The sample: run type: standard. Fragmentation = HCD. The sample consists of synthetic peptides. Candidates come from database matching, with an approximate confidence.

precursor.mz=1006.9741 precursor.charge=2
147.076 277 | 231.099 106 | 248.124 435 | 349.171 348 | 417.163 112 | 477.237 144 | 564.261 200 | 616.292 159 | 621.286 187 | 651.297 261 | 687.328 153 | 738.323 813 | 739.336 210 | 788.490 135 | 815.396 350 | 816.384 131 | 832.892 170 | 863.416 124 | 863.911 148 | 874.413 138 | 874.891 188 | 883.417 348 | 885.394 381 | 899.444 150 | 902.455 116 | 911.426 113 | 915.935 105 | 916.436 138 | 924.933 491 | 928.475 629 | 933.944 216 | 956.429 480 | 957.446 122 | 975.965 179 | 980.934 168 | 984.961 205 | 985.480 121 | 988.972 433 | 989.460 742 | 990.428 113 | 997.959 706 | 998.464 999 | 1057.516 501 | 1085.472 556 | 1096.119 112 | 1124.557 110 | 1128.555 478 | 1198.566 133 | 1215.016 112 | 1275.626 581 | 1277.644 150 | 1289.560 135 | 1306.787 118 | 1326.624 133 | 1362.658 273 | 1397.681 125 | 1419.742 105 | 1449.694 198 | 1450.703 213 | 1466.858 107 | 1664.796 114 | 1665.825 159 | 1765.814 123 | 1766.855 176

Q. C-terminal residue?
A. Q (glutamine).

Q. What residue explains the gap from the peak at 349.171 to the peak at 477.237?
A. The gap amounts to 128.066; the matching residue is glutamine (Q) at residue mass 128.059.

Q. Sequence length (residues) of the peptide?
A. A total of 19 residues.

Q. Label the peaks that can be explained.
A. 147.076 [y1], 231.099 [y2-17], 248.124 [y2], 349.171 [y3], 417.163 [b4], 477.237 [y4], 564.261 [y5], 616.292 [b6], 651.297 [y6], 687.328 [b7], 738.323 [y7], 815.396 [b8], 832.892 [b16^2], 863.416 [y16^2], 863.911 [y16^2+i], 874.413 [b17-18^2], 874.891 [b17-17^2], 883.417 [b17^2], 885.394 [y8], 924.933 [b18-18^2], 928.475 [b9], 933.944 [b18^2], 956.429 [y9], 997.959 [p-18^2], 998.464 [p-17^2], 1057.516 [b10], 1085.472 [y10], 1128.555 [b11], 1198.566 [y11], 1275.626 [b12], 1326.624 [y12], 1362.658 [b13], 1397.681 [y13], 1449.694 [b14], 1450.703 [b14+i], 1664.796 [b16], 1765.814 [b17]

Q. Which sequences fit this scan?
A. SEAEAKAQIEAFSSSQTTQ
Conf.: confident

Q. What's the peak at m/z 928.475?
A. Peak at m/z 928.475, assigned b9: the first 9 residues (SEAEAKAQI), charge 1+.

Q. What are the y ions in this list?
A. y1, y2, y3, y4, y5, y6, y7, y8, y9, y10, y11, y12, y13 and y16.

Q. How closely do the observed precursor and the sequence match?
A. Calc. m/z 1006.9740, error +0.1 ppm.